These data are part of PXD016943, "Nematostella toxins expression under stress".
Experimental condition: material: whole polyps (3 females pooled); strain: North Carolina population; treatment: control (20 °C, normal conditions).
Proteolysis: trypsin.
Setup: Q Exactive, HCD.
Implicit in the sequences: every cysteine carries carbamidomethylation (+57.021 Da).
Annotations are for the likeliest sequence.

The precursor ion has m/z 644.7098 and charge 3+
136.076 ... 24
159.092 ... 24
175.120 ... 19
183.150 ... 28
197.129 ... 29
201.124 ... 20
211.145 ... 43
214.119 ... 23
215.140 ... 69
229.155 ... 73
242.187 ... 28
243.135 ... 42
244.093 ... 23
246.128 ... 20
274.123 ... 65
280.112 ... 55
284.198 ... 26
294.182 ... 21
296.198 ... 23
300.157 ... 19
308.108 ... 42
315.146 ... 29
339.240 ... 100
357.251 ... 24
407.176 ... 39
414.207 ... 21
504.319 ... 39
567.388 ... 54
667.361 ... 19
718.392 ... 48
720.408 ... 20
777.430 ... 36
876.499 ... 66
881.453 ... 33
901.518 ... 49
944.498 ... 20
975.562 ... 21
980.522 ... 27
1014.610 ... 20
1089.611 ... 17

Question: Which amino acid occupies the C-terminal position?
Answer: Leucine or isoleucine, symbol L/I.

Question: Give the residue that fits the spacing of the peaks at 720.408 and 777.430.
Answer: The spacing comes out at 57.022. That corresponds to glycine (G), residue mass 57.021.

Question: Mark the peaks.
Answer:
  229.155 y2
  357.251 y3
  567.388 y5
  284.198 y5^2
  720.408 b6
  777.430 b7
  876.499 b8
  975.562 b9
  1089.611 b10
  211.145 y2-H2O
  339.240 y3-H2O

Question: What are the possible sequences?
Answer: LLHDQIGVVNFEPLKPL, 99%

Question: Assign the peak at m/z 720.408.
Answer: At m/z 720.408: b6, corresponding to the first 6 residues (LLHDQI), charge 1+.

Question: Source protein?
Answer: Coatomer subunit alpha (NEMVEDRAFT_v1g187173, A7S9A4), residues 942 to 958.

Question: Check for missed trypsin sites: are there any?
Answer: Missed cleavages: none.